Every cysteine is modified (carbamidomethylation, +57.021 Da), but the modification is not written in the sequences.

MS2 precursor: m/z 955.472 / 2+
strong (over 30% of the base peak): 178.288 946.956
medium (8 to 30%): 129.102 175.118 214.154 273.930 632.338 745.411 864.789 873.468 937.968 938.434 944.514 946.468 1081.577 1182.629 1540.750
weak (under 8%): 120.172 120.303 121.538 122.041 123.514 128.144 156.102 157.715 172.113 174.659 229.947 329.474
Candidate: QLQDNETHAQLTNLER
Confidence: high
Lower-ranked matches: none
Mods: none
Molecular formula: C78H128N26O30
Monoisotopic mass: 1908.9290 Da
Intensity explained: 47%
Backbone bonds with an ion: 8 of 15
Source protein: Intraflagellar transport protein 74 homolog (Ift74, Q8BKE9)
Residues: 532-547
Taxon: Mus musculus
Neutral mass: 1908.929 Da
Stretches of unproven order: Q1-Q3, D4-E6, T12-E15
Interpreted peaks:
* 175.118 = y1
* 214.154 = a2
* 632.338 = y5
* 745.411 = y6
* 873.468 = y7
* 944.514 = y8
* 946.468 = precursor-H2O++
* 946.956 = precursor-NH3++
* 1081.577 = y9
* 1182.629 = y10
* 1540.750 = y13

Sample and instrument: The sample was prepared from Mus musculus. Conditions of this sample: material: chromatoid body from testis; genotype: Smg6 germ-cell conditional knockout (Ngn3-Cre); extract: DDX4 immunoprecipitation (chromatoid body isolation). The proteins underwent trypsin digestion. Mass spectrometer LTQ Orbitrap Elite, fragmentation HCD.